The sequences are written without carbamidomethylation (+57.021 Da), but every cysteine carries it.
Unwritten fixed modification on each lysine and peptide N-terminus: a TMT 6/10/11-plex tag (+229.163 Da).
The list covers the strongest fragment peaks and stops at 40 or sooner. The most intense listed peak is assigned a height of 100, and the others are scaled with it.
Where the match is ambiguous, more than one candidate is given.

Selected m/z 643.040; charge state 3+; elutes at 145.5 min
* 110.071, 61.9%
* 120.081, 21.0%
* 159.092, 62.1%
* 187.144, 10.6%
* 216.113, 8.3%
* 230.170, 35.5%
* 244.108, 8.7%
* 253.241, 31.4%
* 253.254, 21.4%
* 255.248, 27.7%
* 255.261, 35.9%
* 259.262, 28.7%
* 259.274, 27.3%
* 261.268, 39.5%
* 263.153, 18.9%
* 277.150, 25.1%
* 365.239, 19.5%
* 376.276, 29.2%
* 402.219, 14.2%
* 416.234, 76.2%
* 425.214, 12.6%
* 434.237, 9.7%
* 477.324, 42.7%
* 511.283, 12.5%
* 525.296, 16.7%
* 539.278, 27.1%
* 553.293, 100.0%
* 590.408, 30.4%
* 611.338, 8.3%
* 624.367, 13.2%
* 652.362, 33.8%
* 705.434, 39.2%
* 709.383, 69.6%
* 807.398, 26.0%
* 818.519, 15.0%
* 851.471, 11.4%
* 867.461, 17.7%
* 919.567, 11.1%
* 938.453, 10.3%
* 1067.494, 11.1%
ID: ADHVGWLTLDLTK
Conf.: 99%
Competing matches: none
Mods: only the fixed ones; Formula: C83[13C]8H145N19[15N]2O24; Theoretical neutral mass: 1926.0980 Da; Intensity explained: 61%; Bonds covered: 10 of 12; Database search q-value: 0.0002; Precursor neutral mass: 1926.098 Da
Ions assigned:
  110.071 Imm-H
  159.092 Imm-W
  216.113 internal GW-CO
  230.170 cleaved tag
  244.108 internal GW
  277.150 b3 2+
  376.276 y1
  416.234 b2
  477.324 y2
  525.296 a3
  553.293 b3
  590.408 y3
  624.367 a4
  652.362 b4
  705.434 y4
  709.383 b5
  818.519 y5
  919.567 y6

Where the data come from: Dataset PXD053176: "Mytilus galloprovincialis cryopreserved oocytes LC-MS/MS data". Organism(s): Mytilus galloprovincialis. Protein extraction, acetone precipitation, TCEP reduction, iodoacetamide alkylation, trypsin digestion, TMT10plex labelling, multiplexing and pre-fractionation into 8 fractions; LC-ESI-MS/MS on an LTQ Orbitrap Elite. Conditions of this sample: material: oocytes; multiplexed conditions: seawater control, DMSO 1.5 M, ethylene glycol 1.5 M, each cryoprotectant with flash freezing or monitored slow freezing; fraction: 6. Proteolysis was carried out with trypsin. Run on LTQ Orbitrap Elite.